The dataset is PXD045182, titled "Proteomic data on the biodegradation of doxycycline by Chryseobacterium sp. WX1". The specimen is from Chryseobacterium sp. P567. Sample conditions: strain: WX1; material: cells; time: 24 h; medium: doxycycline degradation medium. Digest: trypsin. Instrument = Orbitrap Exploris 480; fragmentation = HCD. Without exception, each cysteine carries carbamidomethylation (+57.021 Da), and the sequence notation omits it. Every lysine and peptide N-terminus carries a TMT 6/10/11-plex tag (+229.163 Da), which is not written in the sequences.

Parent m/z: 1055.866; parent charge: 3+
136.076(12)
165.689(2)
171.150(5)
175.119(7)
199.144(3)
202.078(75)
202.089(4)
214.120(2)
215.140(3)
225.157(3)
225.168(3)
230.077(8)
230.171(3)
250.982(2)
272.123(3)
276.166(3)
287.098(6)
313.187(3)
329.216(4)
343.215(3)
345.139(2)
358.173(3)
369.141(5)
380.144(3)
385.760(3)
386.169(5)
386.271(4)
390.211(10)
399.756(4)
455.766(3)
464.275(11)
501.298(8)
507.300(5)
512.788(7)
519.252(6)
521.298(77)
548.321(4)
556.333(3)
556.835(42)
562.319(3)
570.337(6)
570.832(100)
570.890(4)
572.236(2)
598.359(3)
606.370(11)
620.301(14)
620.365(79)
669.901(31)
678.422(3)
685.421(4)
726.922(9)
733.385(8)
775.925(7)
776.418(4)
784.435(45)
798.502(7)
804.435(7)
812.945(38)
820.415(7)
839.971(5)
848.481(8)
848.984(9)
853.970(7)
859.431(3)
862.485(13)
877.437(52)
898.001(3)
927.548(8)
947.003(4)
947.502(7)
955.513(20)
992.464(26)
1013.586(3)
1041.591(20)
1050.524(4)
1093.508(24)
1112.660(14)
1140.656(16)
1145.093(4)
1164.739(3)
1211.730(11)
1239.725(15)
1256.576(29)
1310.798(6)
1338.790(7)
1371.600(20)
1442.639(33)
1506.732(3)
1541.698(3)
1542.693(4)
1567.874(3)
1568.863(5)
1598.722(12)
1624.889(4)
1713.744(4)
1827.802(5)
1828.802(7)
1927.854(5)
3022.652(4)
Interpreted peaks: Y immonium 136.076 | int(VV-CO) 171.150 | y1 175.119 | int(VV) 199.144 | int(NV) 214.120 | int(IT) 215.140 | int(NN(deam)) 230.077 | cleaved tag 230.171 | int(N(deam)GV) 272.123 | y2 276.166 | int(NN(deam)G) 287.098 | int(NVV) 313.187 | b4++ 343.215 | int(TEN) 345.139 | int(DYT) 380.144 | int(VNN(deam)G) 386.169 | b1 386.271 | y3 390.211 | b5++ 399.756 | b6-NH3++ 455.766 | b6++ 464.275 | b2 501.298 | b7-NH3++ 512.788 | y4 519.252 | b7++ 521.298 | b8-NH3++ 562.319 | b8++ 570.832 | y5 620.301 | b9++ 620.365 | b10++ 669.901 | b4 685.421 | b11++ 726.922 | y6 733.385 | b12-NH3++ 775.925 | b12++ 784.435 | b5 798.502 | b13-NH3++ 804.435 | b13++ 812.945 | y7 820.415 | b14-NH3++ 853.970 | y8-H2O 859.431 | b14++ 862.485 | y8 877.437 | b15++ 898.001 | b6 927.548 | b16-NH3++ 947.003 | b16-NH3++ 13C 947.502 | b16++ 955.513 | y9 992.464 | b7 1041.591 | y10 1093.508 | a8 1112.660 | b8 1140.656 | b19++ 1145.093 | a9 1211.730 | b9 1239.725 | y11 1256.576 | a10 1310.798 | b10 1338.790 | y12 1371.600 | y13 1442.639 | y14 1541.698 | y14 13C 1542.693 | b12 1567.874 | y15 1598.722 | b13 1624.889 | y16 1713.744 | y17 1827.802 | y17 13C 1828.802
Interpretation: RDALLENVVVNN(deam)GVADYTDGSITENTR [0.99]
Modified residues: deamidation on N12
Monoisotopic mass: 3164.5789 Da
Intensity explained: 80%
Bonds covered: 25 of 26
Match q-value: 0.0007
Neutral mass: 3164.576 Da